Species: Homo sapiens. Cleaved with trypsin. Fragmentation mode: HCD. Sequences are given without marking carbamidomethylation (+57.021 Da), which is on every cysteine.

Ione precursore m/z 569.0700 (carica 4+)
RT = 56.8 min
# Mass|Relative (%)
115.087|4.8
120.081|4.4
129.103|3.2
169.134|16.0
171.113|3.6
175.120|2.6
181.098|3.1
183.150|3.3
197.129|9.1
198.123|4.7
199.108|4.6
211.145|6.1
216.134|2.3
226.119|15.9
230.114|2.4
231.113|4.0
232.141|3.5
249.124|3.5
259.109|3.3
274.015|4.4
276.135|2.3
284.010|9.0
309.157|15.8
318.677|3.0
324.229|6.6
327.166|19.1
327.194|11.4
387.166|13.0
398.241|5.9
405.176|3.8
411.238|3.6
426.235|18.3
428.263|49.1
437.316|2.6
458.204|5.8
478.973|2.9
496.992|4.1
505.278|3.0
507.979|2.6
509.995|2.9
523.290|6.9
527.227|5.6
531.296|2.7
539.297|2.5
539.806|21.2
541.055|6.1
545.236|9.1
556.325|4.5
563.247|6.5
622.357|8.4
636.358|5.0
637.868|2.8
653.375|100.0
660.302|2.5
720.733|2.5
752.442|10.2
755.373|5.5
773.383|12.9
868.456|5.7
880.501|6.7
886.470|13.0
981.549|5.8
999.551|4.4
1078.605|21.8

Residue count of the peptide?
A total of 21 residues.

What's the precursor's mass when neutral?
In daltons, 2272.251, from (m/z − 1.00728) × 4.

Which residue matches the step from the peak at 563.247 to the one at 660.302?
The step is 97.055; proline (P) has residue mass 97.053 and matches it.

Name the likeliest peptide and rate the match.
EFQASPLLLPVPTQVPQPVGR
Posterior probability: 0.90

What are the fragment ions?
120.081: immonium F | 169.134: internal PV-CO | 171.113: internal PT-CO | 175.120: y_1 | 181.098: internal PT-H2O | 183.150: internal PL-CO | 197.129: internal PV | 198.123: internal PQ-CO | 199.108: internal PT | 211.145: internal PL | 226.119: internal PQ | 230.114: internal TQ | 232.141: y_2 | 249.124: a_2 | 259.109: b_2-H2O | 276.135: internal FQ | 309.157: internal PTQ-H2O | 318.677: y_6-NH3(2+) | 324.229: internal PLL | 327.166: internal PTQ | 327.194: y_6(2+) | 387.166: b_3-H2O | 405.176: b_3 | 411.238: y_4-NH3 | 426.235: internal VPTQ | 428.263: y_4 | 437.316: internal PLLL | 458.204: b_4-H2O | 523.290: internal PVPTQ | 531.296: y_10-NH3(2+) | 539.297: y_5-NH3 | 539.806: y_10(2+) | 545.236: b_5-H2O | 556.325: y_5 | 563.247: b_5 | 622.357: internal PVPTQV | 637.868: y_12(2+) | 653.375: y_6 | 660.302: b_6 | 752.442: y_7 | 755.373: b_7-H2O | 773.383: b_7 | 868.456: b_8-H2O | 880.501: y_8 | 886.470: b_8 | 981.549: y_9 | 999.551: b_9 | 1078.605: y_10